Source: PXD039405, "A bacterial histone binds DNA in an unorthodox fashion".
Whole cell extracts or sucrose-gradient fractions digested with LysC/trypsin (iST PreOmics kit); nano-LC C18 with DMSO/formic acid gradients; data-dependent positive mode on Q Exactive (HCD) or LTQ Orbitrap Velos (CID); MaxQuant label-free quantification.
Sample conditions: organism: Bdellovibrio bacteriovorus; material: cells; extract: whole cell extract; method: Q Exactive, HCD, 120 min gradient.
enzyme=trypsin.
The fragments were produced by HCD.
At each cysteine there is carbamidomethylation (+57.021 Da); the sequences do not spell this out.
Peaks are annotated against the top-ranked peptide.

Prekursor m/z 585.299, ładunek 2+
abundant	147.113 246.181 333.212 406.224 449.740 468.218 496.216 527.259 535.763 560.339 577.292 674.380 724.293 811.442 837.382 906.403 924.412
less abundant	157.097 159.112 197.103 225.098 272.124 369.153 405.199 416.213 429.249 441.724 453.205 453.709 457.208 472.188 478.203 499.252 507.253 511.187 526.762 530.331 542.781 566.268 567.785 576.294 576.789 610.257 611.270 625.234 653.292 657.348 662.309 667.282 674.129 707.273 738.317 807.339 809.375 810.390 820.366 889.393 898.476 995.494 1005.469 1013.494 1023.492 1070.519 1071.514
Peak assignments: 147.113 -> y1, 157.097 -> b2, 197.103 -> int SH-CO, 225.098 -> int SH, 246.181 -> y2, 272.124 -> b3, 333.212 -> y3, 406.224 -> y8(2+), 449.740 -> y9(2+), 453.709 -> b10-H2O(2+), 468.218 -> a5, 478.203 -> b5-H2O, 496.216 -> b5, 507.253 -> y10(2+), 526.762 -> y11-H2O(2+), 535.763 -> y11(2+), 560.339 -> y6, 576.294 -> parent-H2O(2+), 576.789 -> parent-NH3(2+), 577.292 -> parent-NH3(2+)+i, 610.257 -> b6, 657.348 -> y7-NH3, 667.282 -> b7, 674.380 -> y7, 707.273 -> b8-NH3, 724.293 -> b8, 811.442 -> y8, 837.382 -> b9, 898.476 -> y9, 906.403 -> b10-H2O, 924.412 -> b10, 995.494 -> y10-H2O, 1005.469 -> b11-H2O, 1013.494 -> y10, 1023.492 -> b11, 1070.519 -> y11, 1071.514 -> y11+i
Match: VGDSHNGGISVK - 0.99
Backbone bonds with an ion: 11 of 11
Protein: YCE I like family protein (Bd2001, Q6MLK7)
Residues: 40-51
Precursor neutral mass: 1168.583 Da